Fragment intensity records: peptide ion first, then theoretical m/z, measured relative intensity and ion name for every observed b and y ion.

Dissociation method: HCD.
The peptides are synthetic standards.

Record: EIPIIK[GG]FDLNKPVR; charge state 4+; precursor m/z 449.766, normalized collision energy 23
BEGIN PEAKS
243.134 4 b(2)
363.735 4 y(6)++
371.240 4 y(3)
410.903 20 y(9)+++
421.248 5 y(7)++
448.598 13 y(10)+++
486.293 5 y(11)+++
494.782 14 y(8)++
518.644 100 y(12)+++
615.851 4 y(9)++
672.393 8 y(10)++
728.935 1 y(11)++
END PEAKS

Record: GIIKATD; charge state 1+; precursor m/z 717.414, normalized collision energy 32
BEGIN PEAKS
171.113 22 b(2)
235.092 5 y(2)
284.197 40 b(3)
412.292 14 b(4)
434.225 96 y(4)
483.329 100 b(5)
547.309 31 y(5)
584.377 27 b(6)
END PEAKS

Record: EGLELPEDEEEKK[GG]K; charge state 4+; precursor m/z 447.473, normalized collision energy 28
BEGIN PEAKS
147.113 2 y(1)
187.071 4 b(2)
300.155 11 b(3)
323.698 2 y(4)++
388.219 2 y(5)++
389.251 4 y(2)
415.870 57 y(9)+++
429.198 18 b(4)
452.740 5 y(6)++
453.565 2 y(10)+++
510.254 20 y(7)++
517.346 4 y(3)
542.282 4 b(5)
553.281 1 y(13)+++
574.775 29 y(8)++
623.302 100 y(9)++
646.388 4 y(4)
679.844 2 y(10)++
775.431 4 y(5)
904.473 4 y(6)
1019.500 6 y(7)
1148.543 2 y(8)
END PEAKS

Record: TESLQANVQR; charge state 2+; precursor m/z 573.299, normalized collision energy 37
BEGIN PEAKS
175.119 59 y(1)
231.098 38 b(2)
303.178 16 y(2)
318.130 27 b(3)
402.246 12 y(3)
431.214 6 b(4)
516.289 23 y(4)
587.326 87 y(5)
715.385 100 y(6)
828.469 53 y(7)
915.501 74 y(8)
END PEAKS

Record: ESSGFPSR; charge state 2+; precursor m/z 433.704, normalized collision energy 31
BEGIN PEAKS
175.119 16 y(1)
217.082 3 b(2)
253.640 4 y(4)++
262.151 6 y(2)
359.204 100 y(3)
506.272 12 y(4)
563.294 21 y(5)
650.326 24 y(6)
737.358 5 y(7)
END PEAKS

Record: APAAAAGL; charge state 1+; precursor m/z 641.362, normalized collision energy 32
BEGIN PEAKS
132.102 2 y(1)
169.097 29 b(2)
189.123 6 y(2)
240.134 74 b(3)
260.160 9 y(3)
311.171 100 b(4)
331.198 3 y(4)
382.208 93 b(5)
402.235 6 y(5)
453.246 38 b(6)
510.267 12 b(7)
570.325 9 y(7)
END PEAKS